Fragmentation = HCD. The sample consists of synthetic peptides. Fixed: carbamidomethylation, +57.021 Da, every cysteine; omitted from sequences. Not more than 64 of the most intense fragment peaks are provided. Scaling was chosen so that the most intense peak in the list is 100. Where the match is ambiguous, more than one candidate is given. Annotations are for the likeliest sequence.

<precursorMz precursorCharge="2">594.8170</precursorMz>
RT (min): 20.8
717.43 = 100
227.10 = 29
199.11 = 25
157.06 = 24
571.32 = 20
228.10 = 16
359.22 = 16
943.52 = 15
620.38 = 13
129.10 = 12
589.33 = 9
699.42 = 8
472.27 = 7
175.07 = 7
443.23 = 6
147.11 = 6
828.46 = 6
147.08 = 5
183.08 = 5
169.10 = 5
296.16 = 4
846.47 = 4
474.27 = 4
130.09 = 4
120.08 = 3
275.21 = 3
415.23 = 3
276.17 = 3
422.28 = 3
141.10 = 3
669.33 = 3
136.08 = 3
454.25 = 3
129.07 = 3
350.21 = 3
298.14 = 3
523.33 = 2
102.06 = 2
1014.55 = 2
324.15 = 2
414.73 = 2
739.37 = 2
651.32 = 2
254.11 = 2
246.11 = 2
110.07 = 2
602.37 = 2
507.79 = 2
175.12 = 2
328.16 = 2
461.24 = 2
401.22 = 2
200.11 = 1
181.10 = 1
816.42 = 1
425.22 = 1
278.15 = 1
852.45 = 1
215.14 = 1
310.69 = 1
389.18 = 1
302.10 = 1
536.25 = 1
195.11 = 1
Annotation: y1 +K = 147.11 | y2 +K = 275.21 | y3 +F = 422.28 | y4 +T = 523.33 | y5 +P = 620.38 | y5^2 = 310.69 | y6 +P = 717.43 | y6^2 = 359.22 | y7 +E = 846.47 | y8 +P = 943.52 | y8^2 = 472.27 | y9 +A = 1014.55 | y9^2 = 507.79 | b2 +SS = 175.07 | b3 +A = 246.11 | y1-18 = 129.10 | y1-17 = 130.09 | y5-18 = 602.37 | y6-18 = 699.42 | y6-18^2 = 350.21 | y7-18 = 828.46 | y7-18^2 = 414.73 | b2-18 = 157.06 | b3-18 = 228.10 | a2 = 147.08 | int. AP-28 = 141.10 | int. AP = 169.10 | int. PT-18 = 181.10 | int. PP = 195.11 | int. PT = 199.11 | int. PE = 227.10 | int. FK = 276.17 | int. PPT-18 = 278.15 | int. PPT = 296.16 | int. APE = 298.14 | int. PEP = 324.15 | int. PPTF = 443.23 | int. PTFK = 474.27 | int. PPTFK = 571.32 | int. PEPPTF = 669.33 | imm. E = 102.06 | imm. F = 120.08
Interpretation: SSAPEPPTFKK
Assignment confidence: high, 99%
Theoretical neutral mass: 1187.6186 Da
Precursor mass error: +0.7 ppm
Bond coverage: 9 of 10
Observed mass: 1187.619 Da
Order not shown by the fragments: none